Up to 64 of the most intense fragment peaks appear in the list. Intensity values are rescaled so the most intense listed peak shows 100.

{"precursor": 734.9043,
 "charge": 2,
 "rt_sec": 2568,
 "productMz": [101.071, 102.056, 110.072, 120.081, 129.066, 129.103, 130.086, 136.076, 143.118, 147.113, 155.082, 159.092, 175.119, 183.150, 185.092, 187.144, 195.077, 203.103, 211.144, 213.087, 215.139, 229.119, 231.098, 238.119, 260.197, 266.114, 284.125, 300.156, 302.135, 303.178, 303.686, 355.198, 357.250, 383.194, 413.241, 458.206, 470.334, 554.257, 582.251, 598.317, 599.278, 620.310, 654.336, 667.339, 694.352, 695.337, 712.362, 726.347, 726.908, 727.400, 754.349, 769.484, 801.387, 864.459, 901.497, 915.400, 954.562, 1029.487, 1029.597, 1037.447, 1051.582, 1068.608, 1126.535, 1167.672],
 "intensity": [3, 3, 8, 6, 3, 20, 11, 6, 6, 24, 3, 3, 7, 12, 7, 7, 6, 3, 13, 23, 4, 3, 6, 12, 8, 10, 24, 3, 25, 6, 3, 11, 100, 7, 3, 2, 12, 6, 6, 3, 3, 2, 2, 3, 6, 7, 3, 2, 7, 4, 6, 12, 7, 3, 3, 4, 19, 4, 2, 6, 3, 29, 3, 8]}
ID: ETAVNGQGELIPLK
Reliability: 99%
Other possibilities: none in contention
Chemical formula: C64H109N17O22
Precursor mass error: +0.5 ppm
Share of listed intensity explained: 65%
Bond coverage: 9 of 13
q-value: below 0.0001
Protein's organism: Homo sapiens
Stretches of unproven order: E1-T2, G6-Q7, G8-L10
Assignments: 101.071: imm. Q, 102.056: a1, 129.103: y1-H2O, 130.086: y1-NH3, 147.113: y1, 183.150: int. IP-CO, 203.103: a2, 211.144: int. IP, 213.087: b2-H2O, 231.098: b2, 260.197: y2, 284.125: b3-H2O, 300.156: int. GEL, 302.135: b3, 357.250: y3, 383.194: b4-H2O, 413.241: int. GELI, 470.334: y4, 554.257: b6-H2O, 769.484: y7, 954.562: y9, 1051.582: y10-NH3, 1068.608: y10, 1167.672: y11

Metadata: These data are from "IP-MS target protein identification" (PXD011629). Sample details: material: SDS-PAGE gel band of immunoprecipitate; treatment: immunoprecipitation with monoclonal antibody; extract: antibody pull-down, in-gel digest. The proteins underwent trypsin digestion. Peptide fragmentation: HCD.